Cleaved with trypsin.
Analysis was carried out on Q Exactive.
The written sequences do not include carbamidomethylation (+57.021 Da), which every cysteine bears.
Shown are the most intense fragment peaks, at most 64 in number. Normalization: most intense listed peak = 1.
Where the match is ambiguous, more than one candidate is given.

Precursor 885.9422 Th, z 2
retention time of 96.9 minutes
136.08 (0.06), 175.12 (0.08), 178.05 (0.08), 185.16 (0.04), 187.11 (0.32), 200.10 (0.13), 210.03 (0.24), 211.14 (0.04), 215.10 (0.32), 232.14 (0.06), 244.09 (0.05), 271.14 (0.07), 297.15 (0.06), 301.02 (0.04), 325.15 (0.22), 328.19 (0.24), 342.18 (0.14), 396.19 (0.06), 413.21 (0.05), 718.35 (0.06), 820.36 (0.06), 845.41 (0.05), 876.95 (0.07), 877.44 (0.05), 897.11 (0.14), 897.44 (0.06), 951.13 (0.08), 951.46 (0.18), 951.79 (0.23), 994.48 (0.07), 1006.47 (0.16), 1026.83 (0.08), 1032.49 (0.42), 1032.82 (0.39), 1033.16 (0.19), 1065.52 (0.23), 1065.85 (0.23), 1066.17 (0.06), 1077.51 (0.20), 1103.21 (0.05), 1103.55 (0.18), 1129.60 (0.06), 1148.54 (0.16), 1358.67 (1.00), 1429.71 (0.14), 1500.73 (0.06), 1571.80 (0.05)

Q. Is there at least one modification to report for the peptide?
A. None.

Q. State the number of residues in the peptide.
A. It contains 17 residues.

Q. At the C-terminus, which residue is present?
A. The residue is arginine (R).

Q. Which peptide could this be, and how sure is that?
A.
1. QAAAAPLAASVEQEMQR [firm]

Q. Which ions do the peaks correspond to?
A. {"y12": 1358.67, "b4-17": 325.15, "y9": 1077.51, "y10": 1148.54, "y8": 1006.47, "y13": 1429.71, "b4": 342.18, "b2": 200.10, "y1": 175.12, "b3": 271.14, "b5-17": 396.19, "y6": 820.36, "p-17^2+": 877.44, "y15": 1571.80, "b5": 413.21}

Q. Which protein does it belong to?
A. DNA repair protein RecN (recN, Q9HV41), residues 369 to 385.

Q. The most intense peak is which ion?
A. That peak, m/z 1358.67, is y12: the last 12 residues (PLAASVEQEMQR), charge 1+.

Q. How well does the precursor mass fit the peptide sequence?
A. The expected m/z is 885.9438, making the error -1.8 ppm.